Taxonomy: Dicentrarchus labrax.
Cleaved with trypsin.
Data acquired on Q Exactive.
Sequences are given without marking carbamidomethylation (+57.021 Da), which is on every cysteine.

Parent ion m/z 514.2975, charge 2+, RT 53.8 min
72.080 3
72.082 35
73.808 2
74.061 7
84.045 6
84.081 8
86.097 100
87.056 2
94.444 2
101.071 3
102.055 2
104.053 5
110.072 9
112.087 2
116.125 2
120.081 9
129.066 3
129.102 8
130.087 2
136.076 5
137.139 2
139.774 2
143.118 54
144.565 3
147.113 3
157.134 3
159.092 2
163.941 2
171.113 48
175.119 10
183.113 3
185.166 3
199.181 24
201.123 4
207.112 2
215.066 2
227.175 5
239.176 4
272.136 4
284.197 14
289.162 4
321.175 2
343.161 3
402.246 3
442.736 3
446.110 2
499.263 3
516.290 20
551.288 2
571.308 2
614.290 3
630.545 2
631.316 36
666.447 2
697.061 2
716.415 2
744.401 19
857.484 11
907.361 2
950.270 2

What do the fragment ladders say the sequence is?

With m/z 514.2975 and charge 2+, the precursor has a neutral mass of 1026.580 Da.

y series read C-terminus first; origin at water plus a proton (19.018):
y1 175.119: +156.101 = R
y2 289.162: +114.043 = N
y3 402.246: +113.084 = L/I
y4 516.290: +114.044 = N
y5 631.316: +115.026 = D
y6 744.401: +113.085 = L/I
y7 857.484: +113.083 = L/I
Subtract the last y ion from the whole peptide (MH+): 170.10 = a mass that would fit A + V, or G + L/I

b fragments, read from the N-terminus, starting with one proton (1.007):
b2 171.113: +170.106 = a mass that would fit A + V, or G + L/I
b3 284.197: +113.084 = L/I

Reading, N- to C-terminus: [gap 170.106]LLDNLNR (unresolved stretches are given as masses). Leu and Ile weigh the same, so both are written L.

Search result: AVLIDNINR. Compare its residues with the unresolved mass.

AV weighs 170.106, for the gap of 170.106.
Total: 1026.582 Da calculated, 1026.580 Da from the precursor.

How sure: 99%
Peak labels: 175.119 = y1+, 289.162 = y2+, 402.246 = y3+, 516.290 = y4+, 631.316 = y5+, 744.401 = y6+, 857.484 = y7+, 171.113 = b2+, 284.197 = b3+, 272.136 = y2-NH3+, 499.263 = y4-NH3+, 614.290 = y5-NH3+, 143.118 = a2+, 199.181 = int LI-CO, 227.175 = int LI, 343.161 = int IDN, 72.082 = immonium V, 86.097 = immonium L/I, 87.056 = immonium N, 112.087 = immonium R-NH3